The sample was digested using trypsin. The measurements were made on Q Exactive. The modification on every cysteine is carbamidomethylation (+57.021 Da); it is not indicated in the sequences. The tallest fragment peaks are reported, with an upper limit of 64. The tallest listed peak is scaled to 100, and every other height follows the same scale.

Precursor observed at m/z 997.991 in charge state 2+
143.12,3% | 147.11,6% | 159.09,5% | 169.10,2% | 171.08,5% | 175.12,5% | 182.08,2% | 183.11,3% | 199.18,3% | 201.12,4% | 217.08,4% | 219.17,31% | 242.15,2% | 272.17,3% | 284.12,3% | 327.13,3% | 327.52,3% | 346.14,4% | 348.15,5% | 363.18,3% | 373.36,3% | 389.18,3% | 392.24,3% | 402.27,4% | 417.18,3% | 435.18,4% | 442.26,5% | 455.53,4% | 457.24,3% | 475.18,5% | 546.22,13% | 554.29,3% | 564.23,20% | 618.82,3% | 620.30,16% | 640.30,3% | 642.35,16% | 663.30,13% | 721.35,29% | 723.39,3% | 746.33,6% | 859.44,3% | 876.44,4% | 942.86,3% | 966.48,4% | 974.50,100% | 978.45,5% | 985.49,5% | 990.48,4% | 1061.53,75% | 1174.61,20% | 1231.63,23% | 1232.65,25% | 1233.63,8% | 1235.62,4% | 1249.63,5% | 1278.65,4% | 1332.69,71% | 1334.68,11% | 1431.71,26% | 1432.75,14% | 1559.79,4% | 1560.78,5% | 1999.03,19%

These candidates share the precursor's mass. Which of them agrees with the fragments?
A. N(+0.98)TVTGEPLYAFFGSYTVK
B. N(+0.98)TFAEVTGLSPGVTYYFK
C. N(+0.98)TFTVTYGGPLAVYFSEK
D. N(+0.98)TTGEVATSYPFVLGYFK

B. How many b and y ions match? 2 for A, 14 for B, 3 for C and 3 for D.

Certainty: 0.99
Labelled peaks:
147.11,y1
183.11,internal VT-H2O
201.12,internal VT
217.08,b2
327.13,internal YY
346.14,b3-H2O
348.15,internal FAE
417.18,b4-H2O
435.18,b4
457.24,y3
546.22,b5-H2O
564.23,b5
620.30,y4
663.30,b6
721.35,y5
746.33,b7-H2O
859.44,y7-H2O
974.50,y8
1061.53,y9
1174.61,y10
1231.63,y11
1332.69,y12
1560.78,y14